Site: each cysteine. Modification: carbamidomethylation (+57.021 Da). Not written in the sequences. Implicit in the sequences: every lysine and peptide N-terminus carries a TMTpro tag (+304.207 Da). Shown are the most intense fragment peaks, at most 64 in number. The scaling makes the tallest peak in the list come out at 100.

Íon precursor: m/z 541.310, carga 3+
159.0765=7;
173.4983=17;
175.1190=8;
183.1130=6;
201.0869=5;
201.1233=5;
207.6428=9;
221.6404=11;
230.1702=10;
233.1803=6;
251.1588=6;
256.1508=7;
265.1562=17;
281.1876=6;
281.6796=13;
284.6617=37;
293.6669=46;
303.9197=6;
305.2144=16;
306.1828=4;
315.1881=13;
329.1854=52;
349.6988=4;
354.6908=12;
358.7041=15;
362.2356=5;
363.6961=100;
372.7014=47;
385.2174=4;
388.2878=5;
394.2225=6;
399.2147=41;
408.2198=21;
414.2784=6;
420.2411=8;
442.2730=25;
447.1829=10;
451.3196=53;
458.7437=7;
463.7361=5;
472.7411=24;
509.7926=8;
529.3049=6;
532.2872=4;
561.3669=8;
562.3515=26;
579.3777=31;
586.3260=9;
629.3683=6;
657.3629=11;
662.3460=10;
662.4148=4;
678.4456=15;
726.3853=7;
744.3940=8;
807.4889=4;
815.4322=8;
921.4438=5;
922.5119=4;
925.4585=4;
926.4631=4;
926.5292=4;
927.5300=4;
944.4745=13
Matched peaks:
* 451.3196 = y1 +K
* 579.3777 = y2 +Q
* 678.4456 = y3 +V
* 807.4889 = y4 +E
* 394.2225 = y9^3
* 442.2730 = b1 +H
* 221.6404 = b1^2
* 529.3049 = b2 +S
* 265.1562 = b2^2
* 586.3260 = b3 +G
* 293.6669 = b3^2
* 657.3629 = b4 +A
* 329.1854 = b4^2
* 744.3940 = b5 +S
* 372.7014 = b5^2
* 815.4322 = b6 +A
* 408.2198 = b6^2
* 944.4745 = b7 +E
* 472.7411 = b7^2
* 561.3669 = y2-H2O
* 562.3515 = y2-NH3
* 281.6796 = y2-NH3^2
* 509.7926 = y7-H2O^2
* 256.1508 = b2-H2O^2
* 284.6617 = b3-H2O^2
* 726.3853 = b5-H2O
* 363.6961 = b5-H2O^2
* 399.2147 = b6-H2O^2
* 926.4631 = b7-H2O
* 463.7361 = b7-H2O^2
* 414.2784 = a1
* 629.3683 = a4
* 159.0765 = int AS
* 201.0869 = int AE
* 305.2144 = intact tag
Peptide candidates:
  HSGASAEVQK (99%)
PTMs: only the fixed ones | Chemical formula: C57[13C]14H118N16[15N]4O22 | Intensity explained: 77% | Bonds covered: 9 of 9 | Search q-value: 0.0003 | Source protein: DnaJ homolog subfamily C member 7 (Dnajc7, A0A0G2K435) | Species: Rattus norvegicus | Observed mass: 1620.908 Da | Residues whose order the peaks leave open: none

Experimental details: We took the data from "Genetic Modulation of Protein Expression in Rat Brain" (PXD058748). This sample is of Rattus norvegicus origin. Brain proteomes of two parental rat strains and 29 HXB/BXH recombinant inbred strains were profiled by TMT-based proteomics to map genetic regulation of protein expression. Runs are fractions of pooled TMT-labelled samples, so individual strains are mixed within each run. The sample: material: whole brain. Proteins were subjected to digestion with trypsin. For these measurements the instrument was Orbitrap Fusion and fragmentation was done by HCD.